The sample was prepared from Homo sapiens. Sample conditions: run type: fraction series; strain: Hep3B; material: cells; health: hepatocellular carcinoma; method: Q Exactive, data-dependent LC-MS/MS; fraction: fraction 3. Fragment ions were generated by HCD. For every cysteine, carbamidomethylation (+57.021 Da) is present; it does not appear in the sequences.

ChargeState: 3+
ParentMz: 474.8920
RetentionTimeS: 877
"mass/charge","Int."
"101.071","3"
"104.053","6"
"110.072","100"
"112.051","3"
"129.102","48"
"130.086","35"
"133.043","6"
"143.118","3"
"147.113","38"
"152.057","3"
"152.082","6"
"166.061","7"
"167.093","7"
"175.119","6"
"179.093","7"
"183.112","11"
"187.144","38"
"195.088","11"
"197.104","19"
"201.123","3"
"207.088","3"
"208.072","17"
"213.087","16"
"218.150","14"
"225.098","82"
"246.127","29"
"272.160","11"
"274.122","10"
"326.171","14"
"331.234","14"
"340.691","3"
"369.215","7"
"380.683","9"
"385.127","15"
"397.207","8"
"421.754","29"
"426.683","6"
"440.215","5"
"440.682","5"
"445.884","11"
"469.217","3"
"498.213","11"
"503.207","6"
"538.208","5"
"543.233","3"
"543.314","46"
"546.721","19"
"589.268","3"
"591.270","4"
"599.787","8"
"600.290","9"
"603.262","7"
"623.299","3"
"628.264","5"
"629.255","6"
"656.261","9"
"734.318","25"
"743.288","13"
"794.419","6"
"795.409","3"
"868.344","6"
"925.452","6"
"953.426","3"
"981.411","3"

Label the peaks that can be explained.
y1 +K at 147.113, y2 +A at 218.150, y3 +L at 331.234, y5 +PD at 543.314, y5++ at 272.160, y6++ +H at 340.691, y7 +N at 794.419, y8 +M at 925.452, y10++ +CL at 599.787, y11+++ +H at 445.884, b2 +SH at 225.098, b3 +C at 385.127, b4 +L at 498.213, b5 +M at 629.255, b6 +N at 743.288, b7++ +H at 440.682, b9++ +PD at 546.721, b10++ +L at 603.262, y1-H2O at 129.102, y1-NH3 at 130.086, y2-NH3 at 201.123, y10-NH3++ at 591.270, b2-H2O at 207.088, b9-NH3++ at 538.208, a2 at 197.104, parent-NH3+++ at 469.217, internal PD at 213.087, internal CL-CO at 246.127, internal CL at 274.122, internal PDL at 326.171, internal PDLA at 397.207, immonium M at 104.053, immonium H at 110.072, immonium C(cam) at 133.043, y10++ M+1 at 600.290

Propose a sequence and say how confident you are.
SHCLMNHPDLAK
Est. probability: 99%